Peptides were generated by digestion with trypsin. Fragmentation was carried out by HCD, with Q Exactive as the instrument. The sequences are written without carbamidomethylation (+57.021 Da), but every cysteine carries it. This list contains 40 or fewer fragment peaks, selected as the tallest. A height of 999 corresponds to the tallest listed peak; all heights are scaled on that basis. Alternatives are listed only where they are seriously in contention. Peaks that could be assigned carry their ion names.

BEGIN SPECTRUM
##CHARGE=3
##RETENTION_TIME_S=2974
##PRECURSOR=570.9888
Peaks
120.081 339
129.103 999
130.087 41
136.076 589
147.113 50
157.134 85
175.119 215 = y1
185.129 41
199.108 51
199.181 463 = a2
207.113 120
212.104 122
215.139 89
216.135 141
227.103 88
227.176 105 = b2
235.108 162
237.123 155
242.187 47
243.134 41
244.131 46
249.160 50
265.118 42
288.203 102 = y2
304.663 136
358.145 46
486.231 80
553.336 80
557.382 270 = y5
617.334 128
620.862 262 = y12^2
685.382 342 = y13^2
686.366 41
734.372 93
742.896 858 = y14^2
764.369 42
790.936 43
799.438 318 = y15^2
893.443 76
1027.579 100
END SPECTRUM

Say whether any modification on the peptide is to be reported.
Nope.

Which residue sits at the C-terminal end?
R, arginine.

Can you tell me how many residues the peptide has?
It has 16 residues.

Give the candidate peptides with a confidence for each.
LLDEGRAGENVGVLLR [firm]

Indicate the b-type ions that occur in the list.
b2.

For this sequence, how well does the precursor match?
With a calculated m/z of 570.9881, the error comes to +1.2 ppm.

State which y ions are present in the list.
y1, y2, y5, y12, y13, y14 and y15.

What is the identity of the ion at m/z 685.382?
You are looking at y13^2 at m/z 685.382, which corresponds to the last 13 residues (EGRAGENVGVLLR), charge 2+.